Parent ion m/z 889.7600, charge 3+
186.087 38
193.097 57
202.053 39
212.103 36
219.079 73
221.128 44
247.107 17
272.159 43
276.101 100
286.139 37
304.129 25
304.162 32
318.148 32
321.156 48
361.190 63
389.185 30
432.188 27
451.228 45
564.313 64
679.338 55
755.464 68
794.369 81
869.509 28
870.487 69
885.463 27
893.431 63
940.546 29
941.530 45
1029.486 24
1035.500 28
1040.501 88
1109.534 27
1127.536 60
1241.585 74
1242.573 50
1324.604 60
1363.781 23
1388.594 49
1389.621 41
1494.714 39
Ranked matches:
#1 HPDTGISSKAMGIMNSFVN(deam)DIFER (0.90)
Calculated monoisotopic mass: 2666.2469 Da
Share of listed intensity explained: 35%
Order not shown by the fragments: H1-M14, E23-R24
Peaks accounted for:
304.162: y2 +ER
451.228: y3 +F
564.313: y4 +I
679.338: y5 +D
794.369: y6 +N(deam)
893.431: y7 +V
1040.501: y8 +F
1127.536: y9 +S
1241.585: y10 +N
1109.534: y9-H2O
389.185: b8-H2O++
272.159: internal TGI

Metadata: Material from Homo sapiens was analysed. Experimental condition: method: SILAC spike-in standard, Q Exactive LC-MS/MS. Acquired with HCD fragmentation.